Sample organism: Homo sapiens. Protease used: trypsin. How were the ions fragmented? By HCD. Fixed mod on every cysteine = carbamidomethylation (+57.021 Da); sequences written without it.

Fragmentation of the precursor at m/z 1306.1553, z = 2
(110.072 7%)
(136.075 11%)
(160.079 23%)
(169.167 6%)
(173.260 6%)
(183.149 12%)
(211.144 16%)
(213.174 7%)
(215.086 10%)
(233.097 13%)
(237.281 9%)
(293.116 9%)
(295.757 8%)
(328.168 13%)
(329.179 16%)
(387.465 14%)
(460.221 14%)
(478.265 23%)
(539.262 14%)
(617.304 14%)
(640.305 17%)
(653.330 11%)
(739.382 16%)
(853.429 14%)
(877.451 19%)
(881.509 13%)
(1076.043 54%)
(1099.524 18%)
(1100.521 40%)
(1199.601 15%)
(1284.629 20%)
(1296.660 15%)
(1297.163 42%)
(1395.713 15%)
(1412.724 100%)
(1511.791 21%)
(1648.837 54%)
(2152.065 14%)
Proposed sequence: MTINPIYEHVGYTTLNREPAYK as its M+1 isotope
Reliability: 90%
Molecular formula: C118H180N30O35S | Calculated monoisotopic mass: 2609.2948 Da | Explained intensity: 77% | Bonds covered: 7 of 21 | Precursor neutral mass: 2610.296 Da (M+1 peak) | Residues the ladder does not order: M1-T2, I3-N4, P5-E8, G11-L15, N16-E18, P19-K22
Fragment annotation:
(110.072 7%) = immonium H
(136.075 11%) = immonium Y
(160.079 23%) = ?
(169.167 6%) = ?
(173.260 6%) = ?
(183.149 12%) = internal PI-CO
(211.144 16%) = internal PI
(213.174 7%) = ?
(215.086 10%) = b2-H2O
(233.097 13%) = b2
(237.281 9%) = ?
(293.116 9%) = ?
(295.757 8%) = ?
(328.168 13%) = b3-H2O
(329.179 16%) = internal TIN
(387.465 14%) = ?
(460.221 14%) = b4
(478.265 23%) = y4
(539.262 14%) = b5-H2O
(617.304 14%) = ?
(640.305 17%) = internal PIYEH
(653.330 11%) = b6-NH3
(739.382 16%) = internal PIYEHV
(853.429 14%) = ?
(877.451 19%) = y7
(881.509 13%) = ?
(1076.043 54%) = y18^2
(1099.524 18%) = b9
(1100.521 40%) = b9+i
(1199.601 15%) = ?
(1284.629 20%) = ?
(1296.660 15%) = prec-H2O^2
(1297.163 42%) = prec-NH3^2
(1395.713 15%) = y12-NH3
(1412.724 100%) = y12
(1511.791 21%) = y13
(1648.837 54%) = y14
(2152.065 14%) = ?